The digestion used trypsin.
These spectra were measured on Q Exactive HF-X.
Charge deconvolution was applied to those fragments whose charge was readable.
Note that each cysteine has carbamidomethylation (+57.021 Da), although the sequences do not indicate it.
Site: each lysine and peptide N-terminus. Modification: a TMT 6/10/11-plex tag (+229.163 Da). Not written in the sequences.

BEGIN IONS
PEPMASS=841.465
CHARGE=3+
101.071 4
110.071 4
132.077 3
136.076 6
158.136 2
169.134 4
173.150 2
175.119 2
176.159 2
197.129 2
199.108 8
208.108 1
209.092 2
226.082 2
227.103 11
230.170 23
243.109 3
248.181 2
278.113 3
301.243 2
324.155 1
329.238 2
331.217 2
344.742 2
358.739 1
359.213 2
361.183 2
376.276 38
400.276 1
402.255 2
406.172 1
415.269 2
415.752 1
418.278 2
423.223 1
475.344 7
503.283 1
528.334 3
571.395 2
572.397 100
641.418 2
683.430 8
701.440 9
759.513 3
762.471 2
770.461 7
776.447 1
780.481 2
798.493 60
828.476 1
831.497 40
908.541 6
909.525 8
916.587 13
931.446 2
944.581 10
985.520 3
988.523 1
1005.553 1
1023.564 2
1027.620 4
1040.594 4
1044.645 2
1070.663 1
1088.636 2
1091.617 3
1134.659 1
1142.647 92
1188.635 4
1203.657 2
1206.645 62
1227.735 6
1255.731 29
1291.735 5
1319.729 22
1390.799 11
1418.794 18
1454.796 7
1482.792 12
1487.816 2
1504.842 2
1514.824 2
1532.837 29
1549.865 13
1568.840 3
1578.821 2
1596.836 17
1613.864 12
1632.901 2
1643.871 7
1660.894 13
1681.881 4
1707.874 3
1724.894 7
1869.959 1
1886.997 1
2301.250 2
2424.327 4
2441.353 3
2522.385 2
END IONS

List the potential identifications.
EKDIM(+15.99)DLYNQPEPVK - very high, 99%

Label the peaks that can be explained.
101.071 is imm. Q, 136.076 is imm. Y, 169.134 is int PV-28, 197.129 is int PV, 199.108 is int PE-28, 209.092 is int PE-18, 227.103 is int PE, 230.170 is tag ion, 243.109 is int NQ, 278.113 is int YN, 324.155 is int PEP, 331.217 is a1, 358.739 is b2^2, 359.213 is b1, 376.276 is y1, 406.172 is int YNQ, 423.223 is int PEPV, 475.344 is y2, 572.397 is y3, 683.430 is y4-18, 701.440 is y4, 780.481 is y5-18, 798.493 is y5, 831.497 is b3, 908.541 is y6-18, 909.525 is y6-17, 916.587 is a4, 944.581 is b4, 1023.564 is y7-17, 1027.620 is b5-64, 1040.594 is y7, 1091.617 is b5, 1142.647 is b6-64, 1188.635 is b6-18, 1203.657 is y8, 1206.645 is b6, 1255.731 is b7-64, 1291.735 is a7, 1319.729 is b7, 1418.794 is b8-64, 1454.796 is a8, 1482.792 is b8, 1532.837 is b9-64, 1568.840 is a9, 1596.836 is b9, 1660.894 is b10-64, 1707.874 is b10-17, 1724.894 is b10, 1886.997 is b12-64, 2522.385 is precursor

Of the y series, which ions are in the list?
y1, y2, y3, y4, y5, y7 and y8.

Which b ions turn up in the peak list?
b1, b2, b3, b4, b5, b6, b7, b8, b9 and b10.

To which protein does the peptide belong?
Interleukin-36 alpha (IL36A, Q9UHA7), residues 89 to 103.

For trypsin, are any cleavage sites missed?
The count is 1, after K2.